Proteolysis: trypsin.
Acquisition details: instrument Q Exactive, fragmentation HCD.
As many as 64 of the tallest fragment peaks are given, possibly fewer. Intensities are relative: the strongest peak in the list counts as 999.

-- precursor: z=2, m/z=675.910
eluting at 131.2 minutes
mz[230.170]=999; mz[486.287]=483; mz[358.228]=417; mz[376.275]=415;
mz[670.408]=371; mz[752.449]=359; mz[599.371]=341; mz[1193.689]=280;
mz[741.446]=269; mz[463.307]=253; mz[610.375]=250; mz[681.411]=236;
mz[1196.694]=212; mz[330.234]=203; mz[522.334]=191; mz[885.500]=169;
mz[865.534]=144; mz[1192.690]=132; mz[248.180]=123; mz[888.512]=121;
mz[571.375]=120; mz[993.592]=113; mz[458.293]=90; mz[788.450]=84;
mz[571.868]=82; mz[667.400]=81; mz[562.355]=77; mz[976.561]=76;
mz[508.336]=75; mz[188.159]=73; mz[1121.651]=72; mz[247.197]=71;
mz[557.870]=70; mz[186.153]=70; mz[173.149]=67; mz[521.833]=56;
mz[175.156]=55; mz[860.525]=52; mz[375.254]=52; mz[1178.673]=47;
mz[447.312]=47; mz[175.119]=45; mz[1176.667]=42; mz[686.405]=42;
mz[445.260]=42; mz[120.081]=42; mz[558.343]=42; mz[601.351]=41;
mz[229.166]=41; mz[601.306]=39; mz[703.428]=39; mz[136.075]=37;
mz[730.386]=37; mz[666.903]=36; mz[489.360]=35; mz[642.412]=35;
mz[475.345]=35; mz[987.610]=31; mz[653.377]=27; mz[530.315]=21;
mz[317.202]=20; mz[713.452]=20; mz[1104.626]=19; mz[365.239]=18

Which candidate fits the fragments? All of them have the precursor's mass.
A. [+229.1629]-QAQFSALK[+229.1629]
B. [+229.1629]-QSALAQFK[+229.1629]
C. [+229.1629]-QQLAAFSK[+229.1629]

Choice C ([+229.1629]-QQLAAFSK[+229.1629]). Totals of matched b and y ions: 4 for A, 4 for B and 13 for C.

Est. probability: 0.99
Labelled peaks:
- 120.081: immonium F
- 230.170: whole tag
- 330.234: a1
- 358.228: b1
- 376.275: y1
- 458.293: a2
- 463.307: y2
- 486.287: b2
- 571.375: a3
- 599.371: b3
- 610.375: y3
- 642.412: a4
- 653.377: b4-NH3
- 666.903: parent-H2O^2
- 667.400: parent-NH3^2
- 670.408: b4
- 681.411: y4
- 713.452: a5
- 741.446: b5
- 752.449: y5
- 865.534: y6
- 888.512: b6
- 976.561: y7-NH3
- 993.592: y7